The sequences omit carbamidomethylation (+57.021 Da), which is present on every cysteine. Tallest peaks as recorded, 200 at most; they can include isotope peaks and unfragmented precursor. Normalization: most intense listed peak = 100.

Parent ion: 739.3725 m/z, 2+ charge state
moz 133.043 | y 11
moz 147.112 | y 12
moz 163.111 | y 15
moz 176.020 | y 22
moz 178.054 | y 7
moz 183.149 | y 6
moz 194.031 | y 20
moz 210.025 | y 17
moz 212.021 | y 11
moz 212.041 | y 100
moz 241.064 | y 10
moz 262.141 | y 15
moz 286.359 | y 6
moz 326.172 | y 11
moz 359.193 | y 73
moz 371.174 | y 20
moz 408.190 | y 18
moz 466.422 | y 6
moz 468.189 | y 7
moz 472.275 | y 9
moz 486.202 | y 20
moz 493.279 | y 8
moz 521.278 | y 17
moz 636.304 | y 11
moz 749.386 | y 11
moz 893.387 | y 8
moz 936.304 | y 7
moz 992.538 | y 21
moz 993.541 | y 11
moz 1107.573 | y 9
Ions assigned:
ion	m/z
y1 +K	147.112
y2 +D	262.141
y3 +P	359.193
y4 +I	472.275
y8	992.538
y9 +D	1107.573
b3 +CPL	371.174
b4 +D	486.202
b7 +PYF	893.387
b4-H2O	468.189
a1	133.043
internal PLD	326.172
internal PYF	408.190
internal PYFI	521.278
y8+i	993.541
Sequence: CPLDPYFIIPDK
Probability correct: 0.99
PTMs: only the fixed ones
Chemical formula: C70H104N14O19S
Monoisotopic mass: 1476.7323 Da
Intensity explained: 50%
Bond coverage: 7 of 11
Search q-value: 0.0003
Neutral mass: 1476.730 Da

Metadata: The digest was prepared with trypsin. Precursors were fragmented using HCD; instrument: Q Exactive.